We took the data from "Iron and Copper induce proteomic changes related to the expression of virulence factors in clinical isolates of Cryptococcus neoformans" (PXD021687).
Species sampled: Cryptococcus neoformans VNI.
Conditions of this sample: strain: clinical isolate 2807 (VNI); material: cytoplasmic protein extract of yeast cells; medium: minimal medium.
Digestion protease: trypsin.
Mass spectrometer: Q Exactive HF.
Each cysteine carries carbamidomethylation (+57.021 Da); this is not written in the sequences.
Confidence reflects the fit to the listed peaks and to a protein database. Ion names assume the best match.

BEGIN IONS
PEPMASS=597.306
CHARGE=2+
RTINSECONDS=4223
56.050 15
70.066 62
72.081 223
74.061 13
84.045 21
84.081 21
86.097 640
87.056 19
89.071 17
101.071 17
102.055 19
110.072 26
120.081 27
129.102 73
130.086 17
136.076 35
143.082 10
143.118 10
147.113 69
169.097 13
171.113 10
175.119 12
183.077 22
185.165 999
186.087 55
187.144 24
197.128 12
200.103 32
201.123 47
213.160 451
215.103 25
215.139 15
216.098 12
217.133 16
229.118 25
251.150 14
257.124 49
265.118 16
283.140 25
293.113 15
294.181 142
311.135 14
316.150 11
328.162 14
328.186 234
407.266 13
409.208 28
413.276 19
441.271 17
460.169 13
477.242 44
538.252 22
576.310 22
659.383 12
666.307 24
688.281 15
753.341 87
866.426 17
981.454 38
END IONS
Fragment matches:
immonium V	72.081
immonium E-H2O	84.045
immonium K-NH3	84.081
immonium L/I	86.097
immonium Q	101.071
immonium E	102.055
immonium F	120.081
y1-H2O+	129.102
y1-NH3+	130.086
y1+	147.113
a2+	185.165
internal LS	201.123
b2+	213.160
internal VD	215.103
internal SQ	216.098
internal DL	229.118
y2+	294.181
internal DLS	316.150
b3+	328.186
y3+	409.208
a4+	413.276
b4+	441.271
internal SQED	460.169
y4+	538.252
y5+	666.307
y6+	753.341
y7+	866.426
y8+	981.454
Leading candidate: LVDLSQEDFK (prob. 99%)
Elemental formula: C53H84N12O19
Monoisotopic mass: 1192.5976 Da
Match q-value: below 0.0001
Source protein: Alcohol dehydrogenase (NADP ) (CNAG_01896, J9VUF9)
Neutral mass: 1192.597 Da